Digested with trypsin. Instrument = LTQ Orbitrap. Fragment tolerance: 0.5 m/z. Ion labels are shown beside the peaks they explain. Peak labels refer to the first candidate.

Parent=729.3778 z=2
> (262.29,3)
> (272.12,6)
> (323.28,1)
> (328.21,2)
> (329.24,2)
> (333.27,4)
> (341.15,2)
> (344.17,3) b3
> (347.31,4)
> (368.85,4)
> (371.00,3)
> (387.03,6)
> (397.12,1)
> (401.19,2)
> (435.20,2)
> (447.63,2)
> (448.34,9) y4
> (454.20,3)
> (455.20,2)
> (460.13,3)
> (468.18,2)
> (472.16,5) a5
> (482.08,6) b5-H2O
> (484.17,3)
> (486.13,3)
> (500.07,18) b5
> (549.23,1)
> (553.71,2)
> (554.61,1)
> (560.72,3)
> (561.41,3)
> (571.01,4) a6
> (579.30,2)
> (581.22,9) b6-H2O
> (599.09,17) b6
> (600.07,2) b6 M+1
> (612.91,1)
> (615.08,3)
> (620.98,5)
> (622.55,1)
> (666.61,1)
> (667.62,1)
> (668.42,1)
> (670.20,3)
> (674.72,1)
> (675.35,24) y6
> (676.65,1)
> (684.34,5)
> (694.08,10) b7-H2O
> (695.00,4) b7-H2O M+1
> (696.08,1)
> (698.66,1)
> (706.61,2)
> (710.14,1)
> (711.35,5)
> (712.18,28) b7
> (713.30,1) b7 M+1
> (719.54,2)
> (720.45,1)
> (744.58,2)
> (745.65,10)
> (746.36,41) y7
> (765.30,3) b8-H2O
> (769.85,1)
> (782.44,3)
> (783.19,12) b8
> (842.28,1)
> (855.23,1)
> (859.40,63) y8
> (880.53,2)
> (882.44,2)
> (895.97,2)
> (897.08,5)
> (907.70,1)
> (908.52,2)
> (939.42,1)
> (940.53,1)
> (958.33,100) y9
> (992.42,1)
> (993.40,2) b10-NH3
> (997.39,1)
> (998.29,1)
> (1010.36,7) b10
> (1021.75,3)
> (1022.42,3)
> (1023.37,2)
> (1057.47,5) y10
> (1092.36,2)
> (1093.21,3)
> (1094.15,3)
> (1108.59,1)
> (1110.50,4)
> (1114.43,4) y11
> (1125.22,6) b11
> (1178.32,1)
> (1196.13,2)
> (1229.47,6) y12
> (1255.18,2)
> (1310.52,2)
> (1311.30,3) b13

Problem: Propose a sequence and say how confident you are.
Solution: LDDGVVIANLDADK [confident, 99%]

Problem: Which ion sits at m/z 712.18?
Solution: m/z 712.18 is labelled b7, which refers to the first 7 residues (LDDGVVI), charge 1+.

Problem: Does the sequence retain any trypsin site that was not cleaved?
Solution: Zero missed sites.